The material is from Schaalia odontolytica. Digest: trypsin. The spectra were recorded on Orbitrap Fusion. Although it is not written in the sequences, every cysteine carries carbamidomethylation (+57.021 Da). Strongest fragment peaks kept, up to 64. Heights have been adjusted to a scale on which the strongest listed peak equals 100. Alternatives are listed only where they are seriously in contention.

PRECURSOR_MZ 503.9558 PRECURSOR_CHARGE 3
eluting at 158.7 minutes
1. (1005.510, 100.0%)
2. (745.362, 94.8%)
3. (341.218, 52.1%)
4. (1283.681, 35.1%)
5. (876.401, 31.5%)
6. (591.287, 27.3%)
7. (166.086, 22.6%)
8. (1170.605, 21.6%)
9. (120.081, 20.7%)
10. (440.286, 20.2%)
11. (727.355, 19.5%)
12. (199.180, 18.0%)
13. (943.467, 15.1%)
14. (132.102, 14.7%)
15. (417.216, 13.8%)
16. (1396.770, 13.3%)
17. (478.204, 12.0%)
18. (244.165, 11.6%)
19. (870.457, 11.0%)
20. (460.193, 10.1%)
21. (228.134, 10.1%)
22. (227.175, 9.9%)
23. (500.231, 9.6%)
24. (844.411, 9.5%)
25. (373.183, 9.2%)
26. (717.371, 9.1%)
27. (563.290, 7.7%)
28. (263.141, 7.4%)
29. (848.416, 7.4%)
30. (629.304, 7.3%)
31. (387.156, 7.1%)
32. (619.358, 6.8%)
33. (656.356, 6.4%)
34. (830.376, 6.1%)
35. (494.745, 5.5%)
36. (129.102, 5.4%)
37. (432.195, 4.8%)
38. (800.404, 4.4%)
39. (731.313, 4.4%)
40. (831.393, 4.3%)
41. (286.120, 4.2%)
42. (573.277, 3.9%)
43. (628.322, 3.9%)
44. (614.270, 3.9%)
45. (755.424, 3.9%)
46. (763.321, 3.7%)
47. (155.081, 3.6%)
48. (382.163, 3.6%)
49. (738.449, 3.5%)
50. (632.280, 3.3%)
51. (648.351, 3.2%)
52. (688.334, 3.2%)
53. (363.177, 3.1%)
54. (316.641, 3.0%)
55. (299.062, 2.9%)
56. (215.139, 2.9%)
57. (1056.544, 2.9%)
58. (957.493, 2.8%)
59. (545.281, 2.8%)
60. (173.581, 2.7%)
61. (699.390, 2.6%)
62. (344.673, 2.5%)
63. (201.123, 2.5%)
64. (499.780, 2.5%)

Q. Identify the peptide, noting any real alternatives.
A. ILIGDKDVTDVPPK
Confidence: 99%

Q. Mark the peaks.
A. {"244.165": "y2", "341.218": "y3", "440.286": "y4", "656.356": "y6", "870.457": "y8", "499.780": "y9²⁺", "1170.605": "y11", "1283.681": "y12", "1396.770": "y13", "227.175": "b2", "755.424": "b7", "129.102": "y1-H2O", "199.180": "a2"}

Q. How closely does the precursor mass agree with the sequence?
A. The error is +0.4 ppm relative to the theoretical m/z of 503.9556.

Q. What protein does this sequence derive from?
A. Sugar ABC transporter ATP-binding protein (ugpC, A0A0V8RYC3), residues 62 to 75 (shared; other genes: 1).